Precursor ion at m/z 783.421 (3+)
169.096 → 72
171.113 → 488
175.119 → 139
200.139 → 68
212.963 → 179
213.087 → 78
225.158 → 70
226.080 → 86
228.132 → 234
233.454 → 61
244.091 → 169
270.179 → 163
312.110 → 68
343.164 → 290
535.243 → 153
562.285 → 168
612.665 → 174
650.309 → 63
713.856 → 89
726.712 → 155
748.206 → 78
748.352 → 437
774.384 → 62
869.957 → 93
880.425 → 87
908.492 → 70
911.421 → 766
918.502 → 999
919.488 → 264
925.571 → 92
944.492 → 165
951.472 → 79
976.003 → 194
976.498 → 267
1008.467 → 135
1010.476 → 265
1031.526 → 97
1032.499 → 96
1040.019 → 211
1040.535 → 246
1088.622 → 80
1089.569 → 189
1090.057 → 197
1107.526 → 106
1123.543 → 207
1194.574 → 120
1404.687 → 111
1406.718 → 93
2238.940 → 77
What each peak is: 175.119: y1 +R, 562.285: y5, 748.352: y7 +GE, 911.421: y8 +Y, 1010.476: y9 +V, 1123.543: y10 +L, 976.003: y18^2, 1040.019: y19^2 +Q, 1089.569: y20^2 +V, 726.712: y20^3, 171.113: b2 +AV, 270.179: b3 +V, 535.243: b5 +QD(na), 944.492: b9, 1031.526: y19-NH3^2, 976.498: y18^2 iso1
Shortlist: {"AVVQDPALKPLALVYGEATSQR with a sodium ion in place of a proton (+21.982 Da) (unlocalised)": "weak, 40%"}
Measured neutral mass: 2347.241 Da

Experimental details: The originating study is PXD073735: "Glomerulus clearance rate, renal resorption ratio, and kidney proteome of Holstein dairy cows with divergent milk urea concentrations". Material from Bos taurus was analysed. Conditions of this sample: strain: German Holstein; material: kidney cortex and medulla; medium: total mixed ration, 15% crude protein. Proteolysis was carried out with trypsin. The mass spectrometer used for acquisition was Q Exactive HF.